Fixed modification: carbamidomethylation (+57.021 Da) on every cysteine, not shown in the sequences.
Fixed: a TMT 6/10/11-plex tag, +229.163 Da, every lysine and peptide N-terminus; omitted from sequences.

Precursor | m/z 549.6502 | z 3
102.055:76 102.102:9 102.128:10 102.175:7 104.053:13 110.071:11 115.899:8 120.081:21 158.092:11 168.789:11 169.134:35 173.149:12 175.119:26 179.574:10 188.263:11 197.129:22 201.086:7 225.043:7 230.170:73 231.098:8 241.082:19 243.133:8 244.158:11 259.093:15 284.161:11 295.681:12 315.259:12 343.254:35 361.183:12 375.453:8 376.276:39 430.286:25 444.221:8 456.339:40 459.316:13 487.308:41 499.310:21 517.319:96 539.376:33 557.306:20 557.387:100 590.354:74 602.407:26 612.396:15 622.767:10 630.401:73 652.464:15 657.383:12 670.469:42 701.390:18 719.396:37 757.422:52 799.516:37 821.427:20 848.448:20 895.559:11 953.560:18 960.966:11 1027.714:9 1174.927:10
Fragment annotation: 175.119: y1+ +R, 361.183: y3+ +GE, 430.286: b2+ +SL, 517.319: b3+ +S, 630.401: b4+ +I, 158.092: y1-NH3+, 444.221: y4-CH4SO+, 757.422: y7-CH4SO+, 557.306: y10-NH3++, 499.310: b3-H2O+, 612.396: b4-H2O+, 602.407: a4+, 284.161: internal-PVS, 102.055: imm(E), 104.053: imm(M), 230.170: whole tag
Possible identities:
  SLSIPVSLLM[Oxidation]GER - 0.98
Mods: oxidation on M10
Chemical formula: C69[13C]4H128N17[15N]O22S
Monoisotopic mass: 1645.9276 Da
Explained intensity: 38%
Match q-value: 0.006
Protein's organism: Rattus norvegicus
Observed mass: 1645.929 Da

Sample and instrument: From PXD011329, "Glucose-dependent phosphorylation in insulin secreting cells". The sample was obtained from Rattus norvegicus. Sample conditions: strain: INS-1E; material: cell lysate; medium: Krebs-Ringer bicarbonate HEPES buffer; multiplexed conditions: high glucose 16.7 mM and low glucose 2.5 mM at 5, 30 and 60 min. The proteins were cleaved with trypsin. Tandem mass spectra were obtained on LTQ Orbitrap Elite.